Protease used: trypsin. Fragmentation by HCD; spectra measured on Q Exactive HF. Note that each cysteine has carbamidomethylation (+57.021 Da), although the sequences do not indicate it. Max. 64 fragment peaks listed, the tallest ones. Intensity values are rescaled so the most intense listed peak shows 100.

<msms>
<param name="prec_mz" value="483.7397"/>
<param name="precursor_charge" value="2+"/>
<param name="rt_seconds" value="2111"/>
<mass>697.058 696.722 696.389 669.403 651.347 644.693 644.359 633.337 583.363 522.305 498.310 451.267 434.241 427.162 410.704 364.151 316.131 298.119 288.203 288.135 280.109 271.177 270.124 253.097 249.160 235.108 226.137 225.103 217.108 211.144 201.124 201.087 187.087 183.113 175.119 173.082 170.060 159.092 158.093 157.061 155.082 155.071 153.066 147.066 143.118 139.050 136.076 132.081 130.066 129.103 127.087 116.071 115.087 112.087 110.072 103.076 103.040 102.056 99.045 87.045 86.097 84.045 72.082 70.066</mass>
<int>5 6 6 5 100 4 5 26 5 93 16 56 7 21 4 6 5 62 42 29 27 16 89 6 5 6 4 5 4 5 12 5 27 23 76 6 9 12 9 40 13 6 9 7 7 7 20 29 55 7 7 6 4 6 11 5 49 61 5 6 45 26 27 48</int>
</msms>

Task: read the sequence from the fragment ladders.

The precursor at m/z 483.7397 with charge 2+ has a neutral mass of 965.465 Da.

y series read C-terminus first; origin at water plus a proton (19.018):
y1 175.119: +156.101 = R
y2 288.203: +113.084 = L/I
y3 451.267: +163.064 = Y
y4 522.305: +71.038 = A
y5 651.347: +129.042 = E
The whole peptide (MH+) lies 315.13 above the last y ion, matching a mass that would fit E + W

Combined: [315.13]EAYLR. These steps give only the mass of each gap. L is written for L/I.

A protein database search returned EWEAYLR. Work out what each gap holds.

315.13 = EW (calculated 315.122)
Whole peptide: calculated 965.461 Da, measured 965.465.

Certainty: very strong, 99%
Peaks accounted for:
  175.12 y1 +R
  288.20 y2 +L
  451.27 y3 +Y
  522.31 y4 +A
  651.35 y5 +E
  316.13 b2 +EW
  158.09 y1-NH3
  271.18 y2-NH3
  434.24 y3-NH3
  633.34 y5-H2O
  410.70 y6-NH3^2
  298.12 b2-H2O
  427.16 b3-H2O
  102.06 a1
  288.14 a2
  201.09 int(EA)
  235.11 int(AY)
  364.15 int(EAY)
  84.05 Imm-E-H2O
  86.10 Imm-L/I
  112.09 Imm-R-NH3
  136.08 Imm-Y
  159.09 Imm-W